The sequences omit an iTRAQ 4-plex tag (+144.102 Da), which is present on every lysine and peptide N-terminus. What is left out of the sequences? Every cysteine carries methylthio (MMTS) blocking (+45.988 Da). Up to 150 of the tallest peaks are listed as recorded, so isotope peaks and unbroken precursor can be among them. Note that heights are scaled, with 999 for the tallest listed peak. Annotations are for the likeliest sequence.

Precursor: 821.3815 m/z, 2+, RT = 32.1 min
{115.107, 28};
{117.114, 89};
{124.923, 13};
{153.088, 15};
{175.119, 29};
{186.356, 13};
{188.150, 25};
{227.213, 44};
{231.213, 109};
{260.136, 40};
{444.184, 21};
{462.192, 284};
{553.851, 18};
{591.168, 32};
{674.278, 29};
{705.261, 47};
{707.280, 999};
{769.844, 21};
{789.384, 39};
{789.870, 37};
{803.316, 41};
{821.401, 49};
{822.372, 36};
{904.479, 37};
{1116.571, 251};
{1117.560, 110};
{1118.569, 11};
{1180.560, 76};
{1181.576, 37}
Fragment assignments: 175.119 is y1, 1180.560 is y10, 260.136 is b1, 462.192 is b3, 674.278 is b5, 803.316 is b6, 1116.571 is y10-CH4SO, 444.184 is b3-H2O, 789.384 is prec-CH4SO++, 115.107 is reporter ion, 117.114 is reporter ion
ID: DSDPDELAVYM(ox)AR, 90%
Mods: oxidation on M11; Molecular formula: C66[13C]3H108N17[15N]O26S; Precursor mass error: +0.6 ppm; Matched intensity: 36%; Backbone bonds with an ion: 5 of 12; Order taken from the database: S2-D3, P4-D5, L7-A12

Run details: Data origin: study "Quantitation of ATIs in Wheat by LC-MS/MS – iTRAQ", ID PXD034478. The study covers Triticum aestivum and Triticum turgidum subsp. durum. Sample details: material: wholemeal flour (grain); extract: total extractable protein (50% 1-propanol, Tris-HCl, DTT), tryptic peptides; itraq mix: control cultivar (114, 116) and ATI-silenced line (115, 117). The digesting enzyme was trypsin. Acquisition instrument: Q Exactive HF.